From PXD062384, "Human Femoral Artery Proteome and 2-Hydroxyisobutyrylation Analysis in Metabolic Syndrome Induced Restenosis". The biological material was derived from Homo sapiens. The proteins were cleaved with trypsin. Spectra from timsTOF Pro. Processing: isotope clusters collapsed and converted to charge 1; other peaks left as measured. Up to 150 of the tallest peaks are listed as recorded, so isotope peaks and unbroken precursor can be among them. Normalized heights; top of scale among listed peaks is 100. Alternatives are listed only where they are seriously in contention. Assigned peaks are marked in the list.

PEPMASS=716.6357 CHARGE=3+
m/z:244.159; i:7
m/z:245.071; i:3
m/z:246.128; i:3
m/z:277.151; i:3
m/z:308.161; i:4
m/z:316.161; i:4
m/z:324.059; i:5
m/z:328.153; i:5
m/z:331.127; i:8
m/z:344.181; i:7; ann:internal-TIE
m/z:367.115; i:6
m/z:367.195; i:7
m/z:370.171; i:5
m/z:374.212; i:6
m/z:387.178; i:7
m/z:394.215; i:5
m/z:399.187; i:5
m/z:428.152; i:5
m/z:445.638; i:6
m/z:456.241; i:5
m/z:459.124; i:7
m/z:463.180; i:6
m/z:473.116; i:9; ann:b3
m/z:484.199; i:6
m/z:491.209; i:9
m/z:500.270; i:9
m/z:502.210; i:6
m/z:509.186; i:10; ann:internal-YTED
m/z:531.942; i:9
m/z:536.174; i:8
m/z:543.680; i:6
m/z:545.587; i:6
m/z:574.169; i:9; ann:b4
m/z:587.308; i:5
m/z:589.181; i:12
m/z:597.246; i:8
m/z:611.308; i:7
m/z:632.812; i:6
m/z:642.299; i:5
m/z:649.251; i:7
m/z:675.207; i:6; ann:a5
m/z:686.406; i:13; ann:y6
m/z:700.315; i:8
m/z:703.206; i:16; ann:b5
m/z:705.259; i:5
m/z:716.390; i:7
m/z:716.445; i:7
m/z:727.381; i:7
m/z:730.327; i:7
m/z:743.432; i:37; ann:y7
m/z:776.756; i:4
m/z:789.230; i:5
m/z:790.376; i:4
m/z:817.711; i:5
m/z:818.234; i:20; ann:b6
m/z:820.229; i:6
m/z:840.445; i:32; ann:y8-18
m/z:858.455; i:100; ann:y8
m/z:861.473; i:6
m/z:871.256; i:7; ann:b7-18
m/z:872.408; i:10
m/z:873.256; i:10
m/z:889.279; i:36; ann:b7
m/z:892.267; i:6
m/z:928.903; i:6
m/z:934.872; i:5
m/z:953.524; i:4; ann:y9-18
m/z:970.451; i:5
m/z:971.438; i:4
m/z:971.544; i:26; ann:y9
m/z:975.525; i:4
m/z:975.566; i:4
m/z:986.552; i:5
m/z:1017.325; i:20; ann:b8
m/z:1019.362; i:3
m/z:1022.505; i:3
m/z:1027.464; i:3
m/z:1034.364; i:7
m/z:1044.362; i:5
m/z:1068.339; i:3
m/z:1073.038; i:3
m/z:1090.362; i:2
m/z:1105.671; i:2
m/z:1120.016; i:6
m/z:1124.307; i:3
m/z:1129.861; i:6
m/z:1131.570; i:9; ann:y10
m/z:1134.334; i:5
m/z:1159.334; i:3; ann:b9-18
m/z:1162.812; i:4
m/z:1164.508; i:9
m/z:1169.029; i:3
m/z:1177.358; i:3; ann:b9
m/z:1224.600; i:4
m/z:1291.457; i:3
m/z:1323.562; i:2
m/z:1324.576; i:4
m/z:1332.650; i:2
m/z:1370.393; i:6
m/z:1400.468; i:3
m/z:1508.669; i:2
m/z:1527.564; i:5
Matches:
1. C[+119.0041]SYTEDAQC[+57.0215]IDGTIEVPK (probable, 85%)
Modifications: cysteinylation on C1 and carbamidomethylation on C9
Elemental formula: C87H138N22O35S3
Calculated monoisotopic mass: 2146.8857 Da
Precursor mass error: -0.2 ppm
Share of listed intensity explained: 45%
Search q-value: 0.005
Protein match: Beta-2-glycoprotein 1 (APOH, P02749)
Organism: Homo sapiens
Precursor neutral mass: 2146.885 Da